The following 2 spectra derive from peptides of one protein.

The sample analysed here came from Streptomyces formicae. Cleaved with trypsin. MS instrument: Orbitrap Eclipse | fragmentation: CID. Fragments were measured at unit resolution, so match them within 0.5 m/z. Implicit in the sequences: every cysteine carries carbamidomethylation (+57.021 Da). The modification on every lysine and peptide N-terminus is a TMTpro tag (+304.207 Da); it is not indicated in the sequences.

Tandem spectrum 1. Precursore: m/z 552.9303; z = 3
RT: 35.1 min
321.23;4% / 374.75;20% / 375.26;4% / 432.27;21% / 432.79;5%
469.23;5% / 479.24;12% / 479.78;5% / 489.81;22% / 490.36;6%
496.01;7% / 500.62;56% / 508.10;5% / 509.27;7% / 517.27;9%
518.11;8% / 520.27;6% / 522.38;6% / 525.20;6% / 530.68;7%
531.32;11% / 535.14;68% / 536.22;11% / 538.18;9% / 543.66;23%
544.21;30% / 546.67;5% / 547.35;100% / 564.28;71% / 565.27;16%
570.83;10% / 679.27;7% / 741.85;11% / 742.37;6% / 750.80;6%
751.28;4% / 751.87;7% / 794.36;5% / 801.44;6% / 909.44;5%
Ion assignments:
  374.75 b4^2+
  432.27 b5^2+
  489.81 b6^2+
  538.18 b7-18^2+
  544.21 b2-18
  564.28 y4
  565.27 y4 isotope
  679.27 y5
  741.85 b10^2+
  794.36 y6
  909.44 y7
Possible sequences:
#1 RTADDDDPYER (very high)

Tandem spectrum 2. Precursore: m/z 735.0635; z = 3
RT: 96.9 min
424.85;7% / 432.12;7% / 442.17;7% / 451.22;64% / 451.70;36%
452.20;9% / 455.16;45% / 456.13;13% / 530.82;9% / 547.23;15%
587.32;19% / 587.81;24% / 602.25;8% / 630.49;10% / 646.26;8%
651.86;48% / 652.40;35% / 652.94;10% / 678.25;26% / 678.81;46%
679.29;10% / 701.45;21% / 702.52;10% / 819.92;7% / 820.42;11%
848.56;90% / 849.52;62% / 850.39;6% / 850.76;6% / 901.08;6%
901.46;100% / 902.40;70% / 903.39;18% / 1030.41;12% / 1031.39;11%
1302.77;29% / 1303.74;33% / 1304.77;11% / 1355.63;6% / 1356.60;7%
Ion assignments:
  424.85 b5^2+
  432.12 y3
  442.17 y8-18^2+
  451.22 y8^2+
  530.82 b7^2+
  547.23 y4
  587.81 b8^2+
  630.49 b3
  646.26 y5
  651.86 b9^2+
  678.81 y12^2+
  701.45 b4
  702.52 b4 isotope
  819.92 b13-18^2+
  848.56 b5
  849.52 b5 isotope
  901.46 y8
  902.40 y8 isotope
  1030.41 y9
  1302.77 b9
  1355.63 y12
Possible sequences:
#1 VILAFPDLEPGTVDCPR (very high)

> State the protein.
Small ribosomal subunit biogenesis GTPase RsgA (rsgA, A0A291QFY2).

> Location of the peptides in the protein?
RTADDDDPYER (104-114), VILAFPDLEPGTVDCPR (279-295).

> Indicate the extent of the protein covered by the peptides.
Coverage by residue: 28 of 336 (8%).